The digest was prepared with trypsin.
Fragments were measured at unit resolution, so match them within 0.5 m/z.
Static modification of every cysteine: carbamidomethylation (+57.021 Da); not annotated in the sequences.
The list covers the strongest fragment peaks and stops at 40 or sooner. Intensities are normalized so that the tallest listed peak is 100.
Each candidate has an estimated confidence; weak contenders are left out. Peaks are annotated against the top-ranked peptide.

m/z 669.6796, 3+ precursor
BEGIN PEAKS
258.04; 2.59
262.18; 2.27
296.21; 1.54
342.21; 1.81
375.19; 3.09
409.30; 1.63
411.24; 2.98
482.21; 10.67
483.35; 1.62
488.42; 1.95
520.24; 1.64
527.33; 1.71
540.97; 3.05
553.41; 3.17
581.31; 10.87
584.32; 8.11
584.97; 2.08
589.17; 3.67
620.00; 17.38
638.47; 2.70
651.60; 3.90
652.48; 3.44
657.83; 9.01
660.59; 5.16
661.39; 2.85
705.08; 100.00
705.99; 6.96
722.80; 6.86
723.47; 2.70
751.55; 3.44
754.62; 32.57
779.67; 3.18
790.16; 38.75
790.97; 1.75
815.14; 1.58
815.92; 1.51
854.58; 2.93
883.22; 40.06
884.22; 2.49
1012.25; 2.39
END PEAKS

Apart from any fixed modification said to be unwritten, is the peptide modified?
None to report.

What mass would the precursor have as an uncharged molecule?
That works out to 2006.017 Da: (m/z − 1.00728) × 3.

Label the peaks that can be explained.
262.18 -> y2; 375.19 -> y3; 540.97 -> y10 2+; 584.32 -> y11 2+; 620.00 -> y12 2+; 705.08 -> y14 2+; 754.62 -> y15 2+; 790.16 -> y16 2+; 854.58 -> y17 2+; 883.22 -> y18 2+; 589.17 -> y18 3+; 651.60 -> b14 2+; 411.24 -> b4-H2O; 482.21 -> b5-H2O; 581.31 -> b6-H2O; 751.55 -> b8-H2O; 483.35 -> b5-H2O iso1

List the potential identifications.
EIGEAVGLASSSTVHGHLSR (firm, 99%)

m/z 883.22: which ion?
The peak at m/z 883.22 is the ion y18 2+, which here means the last 18 residues (GEAVGLASSSTVHGHLSR), charge 2+.